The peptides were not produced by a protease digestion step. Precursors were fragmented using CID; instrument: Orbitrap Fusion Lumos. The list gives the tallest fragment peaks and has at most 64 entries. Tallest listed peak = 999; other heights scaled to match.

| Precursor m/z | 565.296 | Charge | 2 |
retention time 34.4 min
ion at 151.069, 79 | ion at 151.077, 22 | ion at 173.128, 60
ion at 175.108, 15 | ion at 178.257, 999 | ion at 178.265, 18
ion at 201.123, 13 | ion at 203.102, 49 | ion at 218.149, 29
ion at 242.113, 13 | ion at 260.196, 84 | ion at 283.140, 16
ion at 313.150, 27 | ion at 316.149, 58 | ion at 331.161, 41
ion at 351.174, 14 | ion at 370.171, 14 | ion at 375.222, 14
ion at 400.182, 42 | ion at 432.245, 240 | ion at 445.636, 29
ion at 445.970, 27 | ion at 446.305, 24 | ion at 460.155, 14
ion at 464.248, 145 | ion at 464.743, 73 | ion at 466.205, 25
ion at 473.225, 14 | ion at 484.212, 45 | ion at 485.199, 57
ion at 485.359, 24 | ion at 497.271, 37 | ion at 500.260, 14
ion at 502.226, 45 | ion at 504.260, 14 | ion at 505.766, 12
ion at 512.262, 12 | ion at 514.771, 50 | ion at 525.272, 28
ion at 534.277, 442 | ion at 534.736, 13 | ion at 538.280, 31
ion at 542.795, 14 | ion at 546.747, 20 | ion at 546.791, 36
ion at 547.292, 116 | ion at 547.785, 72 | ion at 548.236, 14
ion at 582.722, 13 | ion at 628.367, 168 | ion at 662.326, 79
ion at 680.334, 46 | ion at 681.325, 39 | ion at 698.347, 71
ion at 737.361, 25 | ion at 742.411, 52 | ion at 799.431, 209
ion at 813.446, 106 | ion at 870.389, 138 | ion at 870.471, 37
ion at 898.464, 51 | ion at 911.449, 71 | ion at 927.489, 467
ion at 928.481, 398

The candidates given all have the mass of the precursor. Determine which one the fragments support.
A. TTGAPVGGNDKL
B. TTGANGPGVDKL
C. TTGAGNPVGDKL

Choose C, TTGAGNPVGDKL. Tally of matched b and y ions: 10 for A, 12 for B and 15 for C.

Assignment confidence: confident, 99%
Assigned peaks: a2 at 175.108, b2 at 203.102, b3-H2O at 242.113, y2 at 260.196, b4-H2O at 313.150, b4 at 331.161, b5-H2O at 370.171, y3 at 375.222, y4 at 432.245, y10^2 at 464.248, b6-H2O at 484.212, b6-NH3 at 485.199, int PVGDK at 497.271, b6 at 502.226, y11-H2O^2 at 505.766, y11^2 at 514.771, y6 at 628.367, b8-H2O at 680.334, b8-NH3 at 681.325, b8 at 698.347, b9-H2O at 737.361, y7 at 742.411, y8 at 799.431, b10 at 870.389, y9 at 870.471, y10 at 927.489